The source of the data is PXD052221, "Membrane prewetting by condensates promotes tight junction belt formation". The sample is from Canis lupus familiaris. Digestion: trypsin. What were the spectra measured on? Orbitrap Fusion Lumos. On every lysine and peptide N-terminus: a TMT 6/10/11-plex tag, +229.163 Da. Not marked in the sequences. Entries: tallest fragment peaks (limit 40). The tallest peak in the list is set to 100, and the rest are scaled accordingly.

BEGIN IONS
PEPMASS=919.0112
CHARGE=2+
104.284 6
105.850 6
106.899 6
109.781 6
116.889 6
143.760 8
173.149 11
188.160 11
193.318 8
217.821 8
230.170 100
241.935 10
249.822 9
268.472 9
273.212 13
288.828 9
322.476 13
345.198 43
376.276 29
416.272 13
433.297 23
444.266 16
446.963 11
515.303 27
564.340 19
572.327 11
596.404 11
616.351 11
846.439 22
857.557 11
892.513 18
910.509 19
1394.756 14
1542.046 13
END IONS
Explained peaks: 376.276 (y1), 433.297 (y2), 564.340 (y3), 892.513 (y7), 345.198 (b1), 444.266 (b2), 515.303 (b3), 616.351 (b4), 846.439 (b6), 416.272 (a2), 230.170 (cleaved tag)
Interpretation: DVATETVGTGIMGK, probability 99%
Modifications: only the fixed ones
Elemental formula: C73[13C]8H139N17[15N]2O26S
Calculated mass: 1836.0068 Da
Mass error: +0.5 ppm
Explained intensity: 58%
Bonds covered: 9 of 13
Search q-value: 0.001
Stretches of unproven order: E5-T6, G8-I11